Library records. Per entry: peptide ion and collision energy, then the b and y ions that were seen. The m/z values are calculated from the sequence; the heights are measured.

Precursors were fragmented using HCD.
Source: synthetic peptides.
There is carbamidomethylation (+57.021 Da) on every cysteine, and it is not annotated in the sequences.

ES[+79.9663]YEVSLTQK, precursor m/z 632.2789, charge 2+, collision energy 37
pico m/z 576.34, int. 100 = y5; pico m/z 376.22, int. 69 = y3; pico m/z 675.40, int. 68 = y6; pico m/z 804.45, int. 34 = y7; pico m/z 147.11, int. 30 = y1; pico m/z 275.17, int. 28 = y2;
pico m/z 489.30, int. 22 = y4; pico m/z 297.05, int. 6 = b2; pico m/z 967.51, int. 4 = y8; pico m/z 288.67, int. 1 = y5++; pico m/z 460.11, int. 1 = b3; pico m/z 589.15, int. 1 = b4

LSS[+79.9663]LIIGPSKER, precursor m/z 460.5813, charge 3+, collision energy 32
pico m/z 673.36, int. 100 = y6; pico m/z 786.45, int. 69 = y7; pico m/z 616.34, int. 32 = y5; pico m/z 337.19, int. 23 = y6++; pico m/z 393.73, int. 22 = y7++; pico m/z 308.67, int. 14 = y5++;
pico m/z 519.29, int. 14 = y4; pico m/z 450.27, int. 13 = y8++; pico m/z 201.12, int. 12 = b2; pico m/z 899.53, int. 12 = y8; pico m/z 175.12, int. 10 = y1; pico m/z 432.26, int. 4 = y3;
pico m/z 506.81, int. 4 = y9++; pico m/z 304.16, int. 3 = y2; pico m/z 368.12, int. 3 = b3; pico m/z 590.31, int. 2 = y10++; pico m/z 633.83, int. 2 = y11++; pico m/z 481.21, int. 1 = b4;
pico m/z 594.29, int. 1 = b5

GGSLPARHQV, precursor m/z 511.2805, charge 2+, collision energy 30
pico m/z 707.39, int. 100 = y6; pico m/z 354.20, int. 40 = y6++; pico m/z 202.08, int. 20 = b3; pico m/z 452.74, int. 12 = b9++; pico m/z 776.42, int. 12 = b8; pico m/z 410.74, int. 6 = y7++;
pico m/z 610.34, int. 5 = y5; pico m/z 639.36, int. 5 = b7; pico m/z 246.14, int. 4 = y2; pico m/z 315.17, int. 4 = b4; pico m/z 454.26, int. 3 = y8++; pico m/z 118.09, int. 2 = y1;
pico m/z 383.20, int. 2 = y3; pico m/z 388.71, int. 2 = b8++; pico m/z 539.30, int. 2 = y4; pico m/z 820.48, int. 2 = y7; pico m/z 482.77, int. 1 = y9++; pico m/z 907.51, int. 1 = y8

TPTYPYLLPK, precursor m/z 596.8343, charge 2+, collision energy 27
pico m/z 730.45, int. 100 = y6; pico m/z 546.31, int. 80 = y9++; pico m/z 244.17, int. 65 = y2; pico m/z 994.56, int. 39 = y8; pico m/z 199.11, int. 35 = b2; pico m/z 893.51, int. 30 = y7;
pico m/z 365.73, int. 18 = y6++; pico m/z 463.22, int. 14 = b4; pico m/z 300.16, int. 12 = b3; pico m/z 357.25, int. 10 = y3; pico m/z 949.50, int. 8 = b8; pico m/z 836.42, int. 6 = b7;
pico m/z 147.11, int. 4 = y1; pico m/z 447.26, int. 4 = y7++; pico m/z 633.40, int. 4 = y5; pico m/z 1091.61, int. 4 = y9; pico m/z 470.33, int. 3 = y4; pico m/z 497.78, int. 1 = y8++

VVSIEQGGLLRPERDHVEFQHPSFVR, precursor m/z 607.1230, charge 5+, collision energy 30
pico m/z 605.34, int. 100 = y5; pico m/z 878.45, int. 96 = y22+++; pico m/z 199.14, int. 44 = b2; pico m/z 303.17, int. 40 = y5++; pico m/z 835.44, int. 35 = y21+++; pico m/z 792.75, int. 17 = y20+++;
pico m/z 742.40, int. 15 = y6; pico m/z 508.29, int. 12 = y4; pico m/z 371.70, int. 10 = y6++; pico m/z 175.12, int. 8 = y1; pico m/z 286.18, int. 8 = b3; pico m/z 691.85, int. 6 = y11++;
pico m/z 916.14, int. 6 = y23+++; pico m/z 945.15, int. 6 = y24+++; pico m/z 421.26, int. 4 = y3; pico m/z 870.46, int. 4 = y7

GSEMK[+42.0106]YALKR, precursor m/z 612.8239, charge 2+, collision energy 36
pico m/z 650.40, int. 100 = y5; pico m/z 820.50, int. 63 = y6; pico m/z 487.34, int. 44 = y4; pico m/z 951.54, int. 39 = y7; pico m/z 175.12, int. 37 = y1; pico m/z 274.10, int. 19 = b3;
pico m/z 416.30, int. 16 = y3; pico m/z 303.21, int. 14 = y2; pico m/z 410.76, int. 13 = y6++; pico m/z 476.28, int. 12 = y7++; pico m/z 145.06, int. 10 = b2; pico m/z 1080.59, int. 9 = y8;
pico m/z 584.31, int. 4 = y9++; pico m/z 405.14, int. 3 = b4; pico m/z 540.80, int. 3 = y8++; pico m/z 575.25, int. 2 = b5; pico m/z 325.70, int. 1 = y5++

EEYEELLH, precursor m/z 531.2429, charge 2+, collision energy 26
pico m/z 511.29, int. 100 = y4; pico m/z 156.08, int. 79 = y1; pico m/z 640.33, int. 76 = y5; pico m/z 259.09, int. 73 = b2; pico m/z 803.39, int. 58 = y6; pico m/z 382.24, int. 53 = y3;
pico m/z 269.16, int. 52 = y2; pico m/z 402.20, int. 29 = y6++; pico m/z 422.16, int. 20 = b3

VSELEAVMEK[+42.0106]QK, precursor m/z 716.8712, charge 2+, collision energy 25
pico m/z 705.36, int. 100 = y5; pico m/z 875.47, int. 99 = y7; pico m/z 1004.51, int. 85 = y8; pico m/z 804.43, int. 67 = y6; pico m/z 574.32, int. 36 = y4; pico m/z 629.31, int. 33 = b6;
pico m/z 1117.59, int. 33 = y9; pico m/z 316.15, int. 32 = b3; pico m/z 728.38, int. 22 = b7; pico m/z 429.23, int. 21 = b4; pico m/z 445.28, int. 21 = y3; pico m/z 558.28, int. 17 = b5;
pico m/z 187.11, int. 14 = b2; pico m/z 147.11, int. 13 = y1; pico m/z 1246.63, int. 13 = y10; pico m/z 859.42, int. 9 = b8; pico m/z 275.17, int. 8 = y2; pico m/z 1333.67, int. 8 = y11;
pico m/z 559.30, int. 6 = y9++; pico m/z 623.82, int. 6 = y10++; pico m/z 667.34, int. 6 = y11++; pico m/z 988.47, int. 5 = b9; pico m/z 1158.57, int. 4 = b10; pico m/z 1286.63, int. 3 = b11

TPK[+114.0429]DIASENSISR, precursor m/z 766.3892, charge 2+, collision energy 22
pico m/z 667.34, int. 100 = y11++; pico m/z 715.87, int. 66 = y12++; pico m/z 863.42, int. 51 = y8; pico m/z 1091.53, int. 41 = y10; pico m/z 792.38, int. 34 = y7; pico m/z 669.36, int. 31 = b5;
pico m/z 441.25, int. 25 = b3; pico m/z 976.51, int. 25 = y9; pico m/z 556.27, int. 20 = b4; pico m/z 740.39, int. 20 = b6; pico m/z 576.31, int. 12 = y5; pico m/z 1333.67, int. 10 = y11;
pico m/z 262.15, int. 9 = y2; pico m/z 705.35, int. 9 = y6; pico m/z 175.12, int. 7 = y1; pico m/z 956.47, int. 6 = b8; pico m/z 1070.51, int. 5 = b9; pico m/z 1270.63, int. 5 = b11;
pico m/z 1357.66, int. 5 = b12; pico m/z 199.11, int. 3 = b2; pico m/z 462.27, int. 3 = y4

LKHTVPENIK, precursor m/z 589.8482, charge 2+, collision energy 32
pico m/z 469.26, int. 100 = y8++; pico m/z 460.25, int. 57 = b8++; pico m/z 600.34, int. 52 = y5; pico m/z 800.45, int. 37 = y7; pico m/z 937.51, int. 28 = y8; pico m/z 699.40, int. 21 = y6;
pico m/z 242.19, int. 20 = b2; pico m/z 147.11, int. 16 = y1; pico m/z 919.50, int. 13 = b8; pico m/z 579.36, int. 11 = b5; pico m/z 533.31, int. 10 = y9++; pico m/z 379.25, int. 8 = b3;
pico m/z 374.24, int. 6 = y3; pico m/z 260.20, int. 5 = y2; pico m/z 480.29, int. 4 = b4; pico m/z 805.46, int. 3 = b7; pico m/z 1032.58, int. 3 = b9

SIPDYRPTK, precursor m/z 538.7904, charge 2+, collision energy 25
pico m/z 438.73, int. 100 = y7++; pico m/z 876.46, int. 21 = y7; pico m/z 201.12, int. 7 = b2; pico m/z 664.38, int. 5 = y5; pico m/z 332.69, int. 2 = y5++; pico m/z 779.40, int. 2 = y6